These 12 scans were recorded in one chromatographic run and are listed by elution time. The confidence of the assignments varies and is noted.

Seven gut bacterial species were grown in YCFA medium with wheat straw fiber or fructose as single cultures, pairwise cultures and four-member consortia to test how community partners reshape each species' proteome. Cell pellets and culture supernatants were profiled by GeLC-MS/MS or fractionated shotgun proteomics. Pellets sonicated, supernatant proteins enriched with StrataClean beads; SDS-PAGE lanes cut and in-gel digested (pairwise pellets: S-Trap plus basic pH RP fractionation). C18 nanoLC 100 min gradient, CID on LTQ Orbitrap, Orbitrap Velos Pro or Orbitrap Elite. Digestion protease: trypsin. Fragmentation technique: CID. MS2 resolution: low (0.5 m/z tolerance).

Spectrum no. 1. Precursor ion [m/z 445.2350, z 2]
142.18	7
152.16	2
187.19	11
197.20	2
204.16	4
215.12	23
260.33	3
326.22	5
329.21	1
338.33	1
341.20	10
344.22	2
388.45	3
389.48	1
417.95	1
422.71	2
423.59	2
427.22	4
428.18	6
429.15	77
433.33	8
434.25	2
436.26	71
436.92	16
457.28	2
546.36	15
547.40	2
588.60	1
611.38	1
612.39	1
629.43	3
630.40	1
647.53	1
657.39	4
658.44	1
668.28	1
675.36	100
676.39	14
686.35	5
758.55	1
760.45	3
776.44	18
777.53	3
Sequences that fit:
- ITQ(+0.98)INDGK: 99%
Identified fragments: a2 187.19, b2-H2O 197.20, y2 204.16, b2 215.12, b3-H2O 326.22, y4 433.33, y4 iso1 434.25, p-H2O++ 436.26, b4 457.28, y5 546.36, y5 iso1 547.40, y6-H2O 657.39, y6-H2O iso1 658.44, y6 675.36, y6 iso1 676.39, b6 686.35, y7 776.44, y7 iso1 777.53

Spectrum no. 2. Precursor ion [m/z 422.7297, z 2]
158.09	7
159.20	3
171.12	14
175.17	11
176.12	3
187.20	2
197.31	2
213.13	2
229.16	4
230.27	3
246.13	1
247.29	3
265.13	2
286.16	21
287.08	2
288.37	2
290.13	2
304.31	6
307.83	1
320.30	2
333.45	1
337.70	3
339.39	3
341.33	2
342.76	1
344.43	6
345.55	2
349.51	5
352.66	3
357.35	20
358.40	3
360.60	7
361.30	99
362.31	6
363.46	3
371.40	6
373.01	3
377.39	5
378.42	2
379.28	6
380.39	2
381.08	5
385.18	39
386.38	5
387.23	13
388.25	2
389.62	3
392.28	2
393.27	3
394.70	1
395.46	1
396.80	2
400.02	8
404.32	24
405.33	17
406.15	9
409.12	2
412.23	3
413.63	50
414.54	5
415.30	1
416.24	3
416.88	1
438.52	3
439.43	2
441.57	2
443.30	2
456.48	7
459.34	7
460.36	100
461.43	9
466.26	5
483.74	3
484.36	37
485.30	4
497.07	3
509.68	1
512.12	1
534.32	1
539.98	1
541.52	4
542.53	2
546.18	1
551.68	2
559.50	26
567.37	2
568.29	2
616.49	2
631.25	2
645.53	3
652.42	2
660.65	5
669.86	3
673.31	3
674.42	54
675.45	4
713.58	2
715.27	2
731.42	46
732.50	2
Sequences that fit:
- IGDVVGQ(+0.98)R: 99%
Identified fragments: b2 171.12, y1 175.17, b3 286.16, y2 304.31, y7-H2O++ or a4 357.35, y3 361.30, y3 iso1 362.31, b4 385.18, b4 iso1 386.38, p-H2O++ 413.63, y4-NH3 443.30, y4 460.36, y4 iso1 461.43, b5 484.36, b5 iso1 485.30, y5 559.50, y6 674.42, y6 iso1 675.45, y7 731.42, y7 iso1 732.50

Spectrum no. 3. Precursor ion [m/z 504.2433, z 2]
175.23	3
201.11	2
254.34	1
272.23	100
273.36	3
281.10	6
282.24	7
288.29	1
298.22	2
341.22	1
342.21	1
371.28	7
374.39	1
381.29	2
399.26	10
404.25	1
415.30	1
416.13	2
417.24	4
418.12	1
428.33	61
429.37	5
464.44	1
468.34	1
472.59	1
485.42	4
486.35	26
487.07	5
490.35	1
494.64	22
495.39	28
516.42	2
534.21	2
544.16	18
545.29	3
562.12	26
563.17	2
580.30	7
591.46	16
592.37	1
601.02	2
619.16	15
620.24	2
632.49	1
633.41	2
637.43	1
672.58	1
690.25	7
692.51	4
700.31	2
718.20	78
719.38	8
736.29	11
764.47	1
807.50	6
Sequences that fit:
- Q(+0.98)ADTYGVPR: 99%
Identified fragments: y1 175.23, y2 272.23, y3 371.28, b4-H2O 399.26, b4 417.24, b4 iso1 418.12, y4 428.33, y4 iso1 429.37, p-H2O++ 495.39, b5 580.30, y5 591.46, y5 iso1 592.37, b6-H2O 619.16, y6 692.51, b7 736.29, y7 807.50

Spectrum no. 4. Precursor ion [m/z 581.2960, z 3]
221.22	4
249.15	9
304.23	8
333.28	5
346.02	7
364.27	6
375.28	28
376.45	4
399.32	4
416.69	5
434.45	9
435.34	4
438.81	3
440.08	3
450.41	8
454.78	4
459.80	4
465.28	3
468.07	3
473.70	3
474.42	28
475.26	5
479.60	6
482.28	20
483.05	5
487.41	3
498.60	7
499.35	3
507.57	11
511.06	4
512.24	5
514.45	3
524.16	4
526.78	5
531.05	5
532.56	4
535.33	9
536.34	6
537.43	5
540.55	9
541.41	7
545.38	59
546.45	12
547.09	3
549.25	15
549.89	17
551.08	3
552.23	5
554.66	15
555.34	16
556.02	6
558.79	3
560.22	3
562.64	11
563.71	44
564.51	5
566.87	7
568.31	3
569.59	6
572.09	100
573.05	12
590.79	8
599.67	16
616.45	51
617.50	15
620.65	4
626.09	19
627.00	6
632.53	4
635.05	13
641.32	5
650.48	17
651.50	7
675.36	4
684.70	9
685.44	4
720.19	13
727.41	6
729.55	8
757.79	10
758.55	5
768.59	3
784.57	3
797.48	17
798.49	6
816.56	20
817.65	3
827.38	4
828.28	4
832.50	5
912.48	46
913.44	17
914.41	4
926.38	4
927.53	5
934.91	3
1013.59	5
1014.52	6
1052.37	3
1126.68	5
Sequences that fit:
- VKN(+0.98)GPNEGESLAAVAER: 75%
- VKNGPN(+0.98)EGESLAAVAER: 10%
The doubt is over which residue is modified.
Identified fragments (top candidate): b5++ 249.15, y2 304.23, y3 375.28, y3 iso1 376.45, b8++ 399.32, y4 474.42, y4 iso1 475.26, b10++ 507.57, y5 545.38, y5 iso1 546.45, b11++ 563.71, b12++ 599.67, y6 616.45, y6 iso1 617.50, b13-H2O++ 626.09, b13++ 635.05, b14++ 684.70, b15++ 720.19, y7 729.55, y15++ 757.79, b8 797.48, y8 816.56, y8 iso1 817.65, b10 1013.59, b11 1126.68

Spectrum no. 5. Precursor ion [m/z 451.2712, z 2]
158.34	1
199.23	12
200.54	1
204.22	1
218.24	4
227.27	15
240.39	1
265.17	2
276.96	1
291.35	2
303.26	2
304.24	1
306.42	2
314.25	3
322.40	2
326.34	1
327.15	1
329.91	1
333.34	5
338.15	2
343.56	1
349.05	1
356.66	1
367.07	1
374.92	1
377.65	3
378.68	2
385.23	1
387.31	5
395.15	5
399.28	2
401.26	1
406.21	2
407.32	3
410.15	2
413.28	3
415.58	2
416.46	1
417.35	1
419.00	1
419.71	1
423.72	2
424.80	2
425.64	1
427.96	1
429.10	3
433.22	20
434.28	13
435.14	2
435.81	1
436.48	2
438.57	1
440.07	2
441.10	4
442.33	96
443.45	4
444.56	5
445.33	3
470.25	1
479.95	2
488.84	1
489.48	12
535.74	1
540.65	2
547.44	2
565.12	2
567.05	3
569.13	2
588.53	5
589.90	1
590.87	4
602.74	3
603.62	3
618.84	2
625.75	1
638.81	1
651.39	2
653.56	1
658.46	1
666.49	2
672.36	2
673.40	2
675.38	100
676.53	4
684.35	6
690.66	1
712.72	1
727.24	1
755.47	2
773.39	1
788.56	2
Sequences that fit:
- ILSVGVN(+0.98)AK: 99%
Identified fragments: a2 199.23, y2 218.24, b2 227.27, b3 314.25, y3 333.34, b4 413.28, p-H2O++ 442.33, y5 489.48, y6 588.53, y7 675.38, y7 iso1 676.53, b7 684.35, b8 755.47, y8 788.56

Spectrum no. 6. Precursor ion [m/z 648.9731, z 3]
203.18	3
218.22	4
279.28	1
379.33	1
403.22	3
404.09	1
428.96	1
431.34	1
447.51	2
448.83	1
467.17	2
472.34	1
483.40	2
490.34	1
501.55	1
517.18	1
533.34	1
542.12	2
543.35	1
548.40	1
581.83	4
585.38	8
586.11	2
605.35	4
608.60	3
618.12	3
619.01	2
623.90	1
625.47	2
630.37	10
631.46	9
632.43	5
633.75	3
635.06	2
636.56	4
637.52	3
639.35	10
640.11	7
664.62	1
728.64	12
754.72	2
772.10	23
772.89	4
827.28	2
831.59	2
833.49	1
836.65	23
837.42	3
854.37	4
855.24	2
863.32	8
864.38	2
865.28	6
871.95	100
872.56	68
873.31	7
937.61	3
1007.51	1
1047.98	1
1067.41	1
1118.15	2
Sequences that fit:
- AMAESYGYDISQPAKN(+0.98)AK: 65%
- AMAESYGYDISQ(+0.98)PAKNAK: 30%
The doubt is over which residue is modified.
Identified fragments (top candidate): b2 203.18, y2 218.22, b4 403.22, b4 iso1 404.09, y16+++ 581.83, y13++ 728.64, y14++ 772.10, y15++ 836.65, y16-H2O++ or y16-NH3++ 863.32, y16++ 871.95, b8 873.31, y17++ 937.61

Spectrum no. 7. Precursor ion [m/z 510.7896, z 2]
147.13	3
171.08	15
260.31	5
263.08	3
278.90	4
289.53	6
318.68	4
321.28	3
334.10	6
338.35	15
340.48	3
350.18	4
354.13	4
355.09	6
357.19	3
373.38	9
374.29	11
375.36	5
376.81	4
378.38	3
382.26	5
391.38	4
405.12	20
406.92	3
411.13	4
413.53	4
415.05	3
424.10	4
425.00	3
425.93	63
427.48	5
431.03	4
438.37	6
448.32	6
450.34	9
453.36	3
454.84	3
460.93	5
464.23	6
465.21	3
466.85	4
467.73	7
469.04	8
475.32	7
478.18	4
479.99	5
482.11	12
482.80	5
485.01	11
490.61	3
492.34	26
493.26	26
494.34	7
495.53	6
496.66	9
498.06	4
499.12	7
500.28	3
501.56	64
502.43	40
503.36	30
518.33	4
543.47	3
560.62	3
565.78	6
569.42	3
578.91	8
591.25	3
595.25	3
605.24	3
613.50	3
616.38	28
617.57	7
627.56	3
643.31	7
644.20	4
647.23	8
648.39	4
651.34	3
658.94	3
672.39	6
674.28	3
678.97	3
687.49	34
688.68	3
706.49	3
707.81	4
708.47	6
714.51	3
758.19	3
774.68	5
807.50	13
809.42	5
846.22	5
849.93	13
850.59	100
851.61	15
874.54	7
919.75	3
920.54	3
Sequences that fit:
- AVYALQ(+0.98)NLK: 90%
- AVYALQN(+0.98)LK: 5%
The doubt is over which residue is modified.
Identified fragments (top candidate): y1 147.13, b2 171.08, y2 260.31, y3 374.29, b4 405.12, y7++ 425.93, p-H2O++ 501.56, b5 518.33, y5 616.38, y5 iso1 617.57, b6 647.23, b6 iso1 648.39, y6 687.49, y6 iso1 688.68, y7 850.59, y7 iso1 851.61, b8 874.54

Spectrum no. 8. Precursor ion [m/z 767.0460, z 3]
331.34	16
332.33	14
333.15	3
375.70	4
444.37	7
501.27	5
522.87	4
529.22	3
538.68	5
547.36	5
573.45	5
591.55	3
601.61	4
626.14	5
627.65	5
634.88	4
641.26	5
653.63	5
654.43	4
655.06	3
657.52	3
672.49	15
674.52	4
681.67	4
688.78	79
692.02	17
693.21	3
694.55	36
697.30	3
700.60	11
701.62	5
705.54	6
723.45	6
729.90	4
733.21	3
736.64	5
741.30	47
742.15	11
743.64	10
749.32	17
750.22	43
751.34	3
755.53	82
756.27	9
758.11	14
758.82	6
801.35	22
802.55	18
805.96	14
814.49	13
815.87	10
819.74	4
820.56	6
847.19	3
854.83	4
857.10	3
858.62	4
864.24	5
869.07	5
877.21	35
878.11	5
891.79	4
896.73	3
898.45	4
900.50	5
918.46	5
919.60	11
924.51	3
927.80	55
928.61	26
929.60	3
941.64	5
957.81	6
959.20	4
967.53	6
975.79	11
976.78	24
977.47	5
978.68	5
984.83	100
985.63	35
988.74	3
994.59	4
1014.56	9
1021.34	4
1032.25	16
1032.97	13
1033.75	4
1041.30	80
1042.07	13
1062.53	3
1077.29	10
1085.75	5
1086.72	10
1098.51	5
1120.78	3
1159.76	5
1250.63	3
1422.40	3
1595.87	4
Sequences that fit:
- AFLNTNGAHQ(+0.98)ETNVEVEIPSK: 45%
- AFLNTN(+0.98)GAHQETNVEVEIPSK: 35%
The doubt is over which residue is modified.
Identified fragments (top candidate): y3 331.34, y4 444.37, b5 547.36, y5 573.45, y6 672.49, y19+++ 694.55, b13++ 700.60, b14-H2O++ or b14-NH3++ 741.30, y20+++ 743.64, b14++ 750.22, y13++ 756.27, y7 801.35, b15++ 814.49, b16++ 864.24, y16++ 877.21, y8 900.50, b17-H2O++ 919.60, y17++ 927.80, y18++ 984.83, y9 1014.56, y19-H2O++ 1032.25, y19++ 1041.30, b20++ 1077.29

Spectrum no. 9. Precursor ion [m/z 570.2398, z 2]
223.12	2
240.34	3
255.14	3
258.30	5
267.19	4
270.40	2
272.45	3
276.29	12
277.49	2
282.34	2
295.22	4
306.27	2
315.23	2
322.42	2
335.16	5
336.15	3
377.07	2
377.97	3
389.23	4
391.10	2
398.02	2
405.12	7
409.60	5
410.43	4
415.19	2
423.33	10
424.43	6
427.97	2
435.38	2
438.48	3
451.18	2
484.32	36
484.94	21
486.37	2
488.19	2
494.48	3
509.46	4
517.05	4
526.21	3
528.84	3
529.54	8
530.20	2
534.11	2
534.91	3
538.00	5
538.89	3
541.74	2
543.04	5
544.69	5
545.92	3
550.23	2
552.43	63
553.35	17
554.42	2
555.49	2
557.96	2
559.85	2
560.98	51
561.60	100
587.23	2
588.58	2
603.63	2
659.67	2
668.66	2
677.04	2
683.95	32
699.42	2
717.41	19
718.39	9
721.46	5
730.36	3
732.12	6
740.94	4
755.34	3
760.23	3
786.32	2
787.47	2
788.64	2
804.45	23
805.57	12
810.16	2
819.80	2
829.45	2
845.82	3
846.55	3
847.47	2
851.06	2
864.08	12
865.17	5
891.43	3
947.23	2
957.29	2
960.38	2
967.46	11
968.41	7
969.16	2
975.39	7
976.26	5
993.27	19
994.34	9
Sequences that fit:
- GN(+0.98)YSM(+15.99)FFEK: 95%
Identified fragments: y2-H2O 258.30, y2 276.29, y3 or b4 423.33, y7++ 484.32, p-H2O++ 561.60, y5 or b6 717.41, y6 804.45, y6 iso1 805.57, y7 967.46, y7 iso1 968.41, b8-H2O 975.39, b8-H2O iso1 976.26, b8 993.27, b8 iso1 994.34

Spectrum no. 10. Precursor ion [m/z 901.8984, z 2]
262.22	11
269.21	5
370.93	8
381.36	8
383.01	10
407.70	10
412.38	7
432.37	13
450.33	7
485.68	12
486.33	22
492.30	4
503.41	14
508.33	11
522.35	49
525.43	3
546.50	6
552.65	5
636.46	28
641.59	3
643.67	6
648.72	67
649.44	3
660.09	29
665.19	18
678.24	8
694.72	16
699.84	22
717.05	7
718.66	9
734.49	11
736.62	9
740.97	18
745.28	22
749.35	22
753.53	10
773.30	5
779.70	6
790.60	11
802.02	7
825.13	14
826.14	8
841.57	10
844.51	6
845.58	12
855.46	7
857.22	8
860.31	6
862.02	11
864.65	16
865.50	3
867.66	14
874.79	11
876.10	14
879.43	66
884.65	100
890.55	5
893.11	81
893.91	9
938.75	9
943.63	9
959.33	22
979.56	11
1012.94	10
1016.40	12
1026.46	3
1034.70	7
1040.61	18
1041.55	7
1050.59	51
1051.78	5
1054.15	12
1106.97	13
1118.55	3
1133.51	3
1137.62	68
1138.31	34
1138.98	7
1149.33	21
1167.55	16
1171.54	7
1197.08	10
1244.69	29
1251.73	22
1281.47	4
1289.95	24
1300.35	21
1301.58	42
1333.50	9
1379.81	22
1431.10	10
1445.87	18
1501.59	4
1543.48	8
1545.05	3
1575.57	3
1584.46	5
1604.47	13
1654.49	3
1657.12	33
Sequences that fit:
- NSDGEYSADDLNDFLK: 90%
Identified fragments: b5-NH3 486.33, b5 503.41, y4 522.35, y5 636.46, b6-NH3 649.44, y6 749.35, b7 753.53, y7 864.65, y7 iso1 865.50, p-H2O++ 893.11, y8 979.56, a10 1026.46, y9 1050.59, y9 iso1 1051.78, y10 1137.62, b11 1167.55, b12 1281.47, b14 1543.48

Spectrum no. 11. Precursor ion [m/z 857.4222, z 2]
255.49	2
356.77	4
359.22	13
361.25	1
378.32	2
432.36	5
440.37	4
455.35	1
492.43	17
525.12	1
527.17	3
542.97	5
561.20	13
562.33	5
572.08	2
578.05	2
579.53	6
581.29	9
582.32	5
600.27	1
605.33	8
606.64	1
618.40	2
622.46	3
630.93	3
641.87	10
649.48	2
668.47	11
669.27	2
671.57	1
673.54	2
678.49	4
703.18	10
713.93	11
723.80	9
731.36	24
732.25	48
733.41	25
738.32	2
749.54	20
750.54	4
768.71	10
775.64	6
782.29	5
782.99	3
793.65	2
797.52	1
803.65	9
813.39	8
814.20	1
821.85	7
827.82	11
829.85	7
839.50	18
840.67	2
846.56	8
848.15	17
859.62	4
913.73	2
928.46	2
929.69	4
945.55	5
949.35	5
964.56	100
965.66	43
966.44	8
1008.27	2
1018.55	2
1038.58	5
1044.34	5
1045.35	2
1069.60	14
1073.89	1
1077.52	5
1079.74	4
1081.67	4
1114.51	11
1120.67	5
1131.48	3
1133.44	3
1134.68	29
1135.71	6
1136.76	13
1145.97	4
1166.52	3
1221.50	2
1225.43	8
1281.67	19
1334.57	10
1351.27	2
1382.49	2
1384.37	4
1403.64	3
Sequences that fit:
- ESNTFGIPVYIDETK picked at isotope +1: 99%
Identified fragments: y3-H2O 359.22, b4 432.36, y4 492.43, b5-H2O 561.20, b5 579.53, y5 605.33, b7-H2O 731.36, b7 749.54, y6 768.71, b8 846.56, p-H2O++ 848.15, b9 945.55, y8 964.56, y8 iso1 965.66, y10 1134.68, y10 iso1 1135.71, y11 1281.67

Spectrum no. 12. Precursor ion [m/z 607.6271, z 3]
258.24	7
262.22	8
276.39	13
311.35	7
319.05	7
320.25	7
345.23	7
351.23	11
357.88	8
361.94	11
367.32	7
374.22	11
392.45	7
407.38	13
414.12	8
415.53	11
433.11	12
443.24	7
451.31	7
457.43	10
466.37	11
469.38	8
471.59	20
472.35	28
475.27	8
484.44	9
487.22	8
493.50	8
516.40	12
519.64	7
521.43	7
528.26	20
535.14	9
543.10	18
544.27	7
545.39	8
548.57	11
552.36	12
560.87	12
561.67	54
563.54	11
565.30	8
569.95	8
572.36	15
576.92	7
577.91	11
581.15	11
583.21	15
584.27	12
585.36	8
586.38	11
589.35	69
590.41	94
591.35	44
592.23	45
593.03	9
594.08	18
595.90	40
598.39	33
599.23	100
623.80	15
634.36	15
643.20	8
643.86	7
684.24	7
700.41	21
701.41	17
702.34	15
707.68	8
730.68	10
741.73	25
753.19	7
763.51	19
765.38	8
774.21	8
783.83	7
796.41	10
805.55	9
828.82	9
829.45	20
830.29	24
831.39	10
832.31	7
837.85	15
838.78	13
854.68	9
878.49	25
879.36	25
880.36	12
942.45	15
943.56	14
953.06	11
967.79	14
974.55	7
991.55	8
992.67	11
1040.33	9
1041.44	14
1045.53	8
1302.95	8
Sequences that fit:
- MVEQ(+0.98)IVELDENLMEK: 80%
Identified fragments: y2-H2O 258.24, b8++ 472.35, y9++ 560.87, y5 634.36, y6 763.51, b14++ 837.85, y7 878.49, y8-NH3 974.55, y8 991.55